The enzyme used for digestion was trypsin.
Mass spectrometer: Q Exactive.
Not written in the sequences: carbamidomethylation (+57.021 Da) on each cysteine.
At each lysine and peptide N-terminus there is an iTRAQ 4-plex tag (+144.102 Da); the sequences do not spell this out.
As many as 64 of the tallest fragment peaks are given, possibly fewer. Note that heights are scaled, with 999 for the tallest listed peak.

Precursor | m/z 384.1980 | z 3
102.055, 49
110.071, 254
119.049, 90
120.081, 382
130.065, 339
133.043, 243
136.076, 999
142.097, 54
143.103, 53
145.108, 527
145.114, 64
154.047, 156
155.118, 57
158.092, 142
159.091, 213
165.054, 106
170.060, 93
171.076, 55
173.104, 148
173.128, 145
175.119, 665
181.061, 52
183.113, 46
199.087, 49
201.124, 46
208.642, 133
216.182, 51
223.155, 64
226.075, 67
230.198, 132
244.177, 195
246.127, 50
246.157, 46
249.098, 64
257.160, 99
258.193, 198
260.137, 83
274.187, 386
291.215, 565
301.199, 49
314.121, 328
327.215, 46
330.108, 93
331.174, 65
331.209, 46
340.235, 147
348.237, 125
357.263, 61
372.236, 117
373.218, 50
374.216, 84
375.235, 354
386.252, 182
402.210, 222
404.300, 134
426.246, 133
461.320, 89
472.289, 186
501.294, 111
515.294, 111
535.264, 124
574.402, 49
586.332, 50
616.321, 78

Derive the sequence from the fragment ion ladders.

Charge 3+ and m/z 384.1980 put the neutral mass of the precursor at 1149.572 Da.

Beginning at water plus a proton (19.018), read the y ions from the C-terminus:
y1 175.119: +156.101 = R
y2 274.187: +99.068 = V
y3 375.235: +101.048 = T
y4 535.264: +160.029 = C(+57.02)
Delta mass, final y ion to intact peptide (MH+): 615.32 = an unread stretch

Starting from a proton (1.007), the b series reads from the N-terminus:
b1 258.193: +257.186 = L/I with the terminal +144.10
b3 501.294: +243.101 = a gap, perhaps D + Q, or E + N, or G + W
b4 616.321: +115.027 = D

Together the steps give L{243.101}DCTVR, with each open stretch written as its mass. Read L as L or I.

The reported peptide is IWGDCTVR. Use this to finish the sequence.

WG weighs 243.101, for the gap of 243.101.
Calculated mass 1149.572 Da; observed 1149.572 Da.

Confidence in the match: 99%
Peak labels: {"immonium C(cam)": 133.043, "cleaved tag": 145.108, "y1-17": 158.092, "immonium W": 159.091, "y1": 175.119, "a1": 230.198, "y2-17": 257.160, "b1": 258.193, "y2": 274.187, "y3": 375.235, "b3": 501.294, "y4": 535.264, "b4": 616.321}